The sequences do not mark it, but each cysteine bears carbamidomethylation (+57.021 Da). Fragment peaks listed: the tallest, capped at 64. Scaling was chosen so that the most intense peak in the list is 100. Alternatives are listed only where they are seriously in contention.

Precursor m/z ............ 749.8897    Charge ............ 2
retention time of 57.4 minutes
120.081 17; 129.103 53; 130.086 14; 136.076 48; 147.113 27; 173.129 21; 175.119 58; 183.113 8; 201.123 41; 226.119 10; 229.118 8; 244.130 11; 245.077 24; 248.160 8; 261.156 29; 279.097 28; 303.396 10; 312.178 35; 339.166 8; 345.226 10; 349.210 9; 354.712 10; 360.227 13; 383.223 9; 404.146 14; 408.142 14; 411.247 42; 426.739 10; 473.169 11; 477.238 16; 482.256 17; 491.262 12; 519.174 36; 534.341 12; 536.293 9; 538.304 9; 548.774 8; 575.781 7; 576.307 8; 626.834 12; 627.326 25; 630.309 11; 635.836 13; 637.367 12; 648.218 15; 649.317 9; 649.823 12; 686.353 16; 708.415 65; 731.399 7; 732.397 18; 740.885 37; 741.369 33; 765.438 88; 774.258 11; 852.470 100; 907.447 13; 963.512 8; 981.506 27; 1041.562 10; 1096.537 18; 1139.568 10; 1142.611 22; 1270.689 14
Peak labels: y1 147.113 | y2 261.156 | y3 360.227 | y9 1041.562 | y10 1142.611 | y11 1270.689 | y11++ 635.836 | b2 229.118 | b10 1139.568 | y1-H2O 129.103 | y1-NH3 130.086 | y2-NH3 244.130 | y11-H2O++ 626.834 | y11-NH3++ 627.326 | b3-H2O 339.166 | a2 201.123 | precursor-H2O++ 740.885 | precursor-NH3++ 741.369
Best candidate: EVQTN(-nh3)DLKEVVNK (low, 60%) or other (low, 40%)
Neutral mass: 1497.765 Da

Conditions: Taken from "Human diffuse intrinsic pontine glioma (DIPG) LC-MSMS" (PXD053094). This sample is of Homo sapiens origin. The sample: material: anti-Flag immunoprecipitate from whole-cell lysate; extract: Flag affinity pull-down, SDS-PAGE gel bands. The sample was digested using trypsin. The peptide ions were fragmented by HCD; the mass spectrometer was Q Exactive HF.